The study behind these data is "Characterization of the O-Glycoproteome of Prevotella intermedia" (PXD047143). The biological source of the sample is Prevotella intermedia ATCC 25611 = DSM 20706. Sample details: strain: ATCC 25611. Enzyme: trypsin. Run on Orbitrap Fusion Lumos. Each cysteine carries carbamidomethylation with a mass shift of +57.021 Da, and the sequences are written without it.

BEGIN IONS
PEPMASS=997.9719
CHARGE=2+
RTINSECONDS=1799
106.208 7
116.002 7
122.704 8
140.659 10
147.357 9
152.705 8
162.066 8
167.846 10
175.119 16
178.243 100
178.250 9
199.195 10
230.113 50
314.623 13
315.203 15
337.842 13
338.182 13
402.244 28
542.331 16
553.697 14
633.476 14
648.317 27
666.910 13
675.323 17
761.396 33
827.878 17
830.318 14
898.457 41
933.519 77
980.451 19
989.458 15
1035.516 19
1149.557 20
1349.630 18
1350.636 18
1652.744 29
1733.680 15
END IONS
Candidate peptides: {"TGAISTDAENHHLMDNLR": "99%"}
PTMs: none
Monoisotopic mass: 1993.9276 Da
Bonds covered: 10 of 17
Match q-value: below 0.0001
Explained peaks:
175.119	y1
230.113	b3
402.244	y3
648.317	y5
675.323	y11(2+)
761.396	y6
898.457	y7
989.458	precursor-NH3(2+)
1035.516	y8
1149.557	y9
1349.630	y11
1350.636	y11 iso1
1652.744	y14